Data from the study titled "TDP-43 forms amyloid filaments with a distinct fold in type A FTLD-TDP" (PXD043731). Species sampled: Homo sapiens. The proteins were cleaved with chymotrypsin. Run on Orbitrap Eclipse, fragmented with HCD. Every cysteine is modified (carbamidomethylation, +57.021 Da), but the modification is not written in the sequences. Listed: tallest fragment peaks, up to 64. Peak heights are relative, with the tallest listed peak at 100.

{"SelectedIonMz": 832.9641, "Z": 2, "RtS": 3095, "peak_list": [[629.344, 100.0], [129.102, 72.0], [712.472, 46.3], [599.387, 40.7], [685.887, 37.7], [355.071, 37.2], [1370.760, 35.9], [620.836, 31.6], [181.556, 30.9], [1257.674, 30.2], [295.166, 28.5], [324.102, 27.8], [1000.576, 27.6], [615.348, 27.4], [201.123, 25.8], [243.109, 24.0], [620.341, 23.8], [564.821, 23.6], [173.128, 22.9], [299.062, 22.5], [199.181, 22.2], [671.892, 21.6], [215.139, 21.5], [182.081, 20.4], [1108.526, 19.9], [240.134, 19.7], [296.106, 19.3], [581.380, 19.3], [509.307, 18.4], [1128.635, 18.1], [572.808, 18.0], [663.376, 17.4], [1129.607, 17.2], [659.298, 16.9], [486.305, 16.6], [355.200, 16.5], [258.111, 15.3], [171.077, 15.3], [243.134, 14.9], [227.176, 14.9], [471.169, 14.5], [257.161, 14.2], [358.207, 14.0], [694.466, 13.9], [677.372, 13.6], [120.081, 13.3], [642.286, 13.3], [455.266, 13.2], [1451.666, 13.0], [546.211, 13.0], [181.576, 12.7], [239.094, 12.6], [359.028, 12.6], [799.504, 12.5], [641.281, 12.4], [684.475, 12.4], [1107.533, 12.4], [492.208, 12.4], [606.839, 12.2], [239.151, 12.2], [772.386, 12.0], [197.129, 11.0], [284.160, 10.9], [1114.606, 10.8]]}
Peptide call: KQTKIISSNQELIY, almost certain, 99%
Modifications: none | Share of listed intensity explained: 56% | From protein: Serine/threonine-protein kinase TBK1 (TBK1, Q9UHD2) | Residues: 341-354 | Protein's organism: Homo sapiens | Measured neutral mass: 1663.914 Da | Order not fixed by the main ion series: K1-Q2, S8-N9
Fragment assignments: 173.128 [int IS-CO]; 182.081 [y1]; 199.181 [int II-CO]; 201.123 [int IS]; 215.139 [int EL-CO]; 227.176 [int II]; 239.151 [b2-H2O]; 240.134 [b2-NH3]; 243.109 [int NQ]; 243.134 [int EL]; 257.161 [b2]; 258.111 [int QE]; 295.166 [y2]; 358.207 [b3]; 486.305 [b4]; 564.821 [b10(2+)]; 581.380 [b5-H2O]; 599.387 [b5]; 620.341 [b11-H2O(2+)]; 620.836 [b11-NH3(2+)]; 629.344 [b11(2+)]; 677.372 [b12-NH3(2+)]; 684.475 [a6]; 685.887 [b12(2+)]; 694.466 [b6-H2O]; 712.472 [b6]; 799.504 [b7]; 1000.576 [b9]; 1128.635 [b10]; 1257.674 [b11]; 1370.760 [b12]